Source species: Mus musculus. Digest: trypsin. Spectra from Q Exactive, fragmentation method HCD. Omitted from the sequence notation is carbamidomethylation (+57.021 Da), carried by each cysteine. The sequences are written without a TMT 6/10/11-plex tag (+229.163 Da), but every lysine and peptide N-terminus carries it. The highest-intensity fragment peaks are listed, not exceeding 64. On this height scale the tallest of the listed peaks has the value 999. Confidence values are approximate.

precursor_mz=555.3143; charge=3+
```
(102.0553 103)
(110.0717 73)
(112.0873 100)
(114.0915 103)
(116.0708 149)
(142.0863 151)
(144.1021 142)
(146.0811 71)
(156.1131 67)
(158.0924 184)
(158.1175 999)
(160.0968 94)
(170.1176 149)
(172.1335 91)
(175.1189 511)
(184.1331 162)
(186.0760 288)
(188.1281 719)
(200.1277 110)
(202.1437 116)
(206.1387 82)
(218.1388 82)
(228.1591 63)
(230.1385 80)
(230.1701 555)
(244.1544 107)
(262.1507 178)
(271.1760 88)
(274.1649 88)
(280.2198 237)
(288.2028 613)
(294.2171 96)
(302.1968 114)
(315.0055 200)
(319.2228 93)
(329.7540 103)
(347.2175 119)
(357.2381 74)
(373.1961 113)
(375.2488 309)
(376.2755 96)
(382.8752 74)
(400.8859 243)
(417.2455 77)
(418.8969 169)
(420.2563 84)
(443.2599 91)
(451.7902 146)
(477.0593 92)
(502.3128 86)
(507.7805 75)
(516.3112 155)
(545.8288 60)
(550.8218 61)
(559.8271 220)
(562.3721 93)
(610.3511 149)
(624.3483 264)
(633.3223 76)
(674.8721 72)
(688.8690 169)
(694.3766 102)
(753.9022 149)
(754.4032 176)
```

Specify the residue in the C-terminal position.
Arginine [R].

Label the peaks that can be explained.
{"102.0553": "imm. E", "112.0873": "imm. R-17", "158.0924": "y1-17", "175.1189": "y1", "230.1701": "cleaved tag", "271.1760": "y2-17", "288.2028": "y2", "294.2171": "b1^2+", "417.2455": "y3", "451.7902": "b4^2+", "516.3112": "b5^2+", "550.8218": "b6-18^2+", "559.8271": "b6^2+", "624.3483": "b7^2+", "633.3223": "y5", "688.8690": "b8^2+"}

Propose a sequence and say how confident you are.
KVSEESEELR - very strong, 99%

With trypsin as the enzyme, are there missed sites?
Missed cleavage count: 1; located after K1.

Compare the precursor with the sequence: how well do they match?
Theory gives m/z 555.3137; the error is then +1.0 ppm.

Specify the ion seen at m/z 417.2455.
The signal at m/z 417.2455 corresponds to y3, namely the last 3 residues (ELR), charge 1+.